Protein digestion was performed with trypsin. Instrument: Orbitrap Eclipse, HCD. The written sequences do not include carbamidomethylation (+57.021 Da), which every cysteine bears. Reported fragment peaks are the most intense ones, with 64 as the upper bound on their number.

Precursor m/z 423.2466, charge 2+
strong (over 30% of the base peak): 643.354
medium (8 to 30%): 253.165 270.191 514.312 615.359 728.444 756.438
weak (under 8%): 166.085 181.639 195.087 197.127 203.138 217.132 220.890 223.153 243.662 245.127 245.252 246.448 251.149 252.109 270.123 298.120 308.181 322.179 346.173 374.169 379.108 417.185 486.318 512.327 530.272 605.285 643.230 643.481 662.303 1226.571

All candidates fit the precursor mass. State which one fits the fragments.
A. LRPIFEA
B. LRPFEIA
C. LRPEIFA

Chosen: B (LRPFEIA).

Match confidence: very likely
Fragment ions: [(203.138, "y2"), (217.132, "PF-CO internal"), (245.127, "PF internal"), (253.165, "b2-NH3"), (270.191, "b2"), (322.179, "b5 2+"), (374.169, "PFE internal"), (486.318, "a4"), (514.312, "b4"), (530.272, "RPFE internal"), (615.359, "a5"), (643.354, "b5"), (728.444, "a6"), (756.438, "b6")]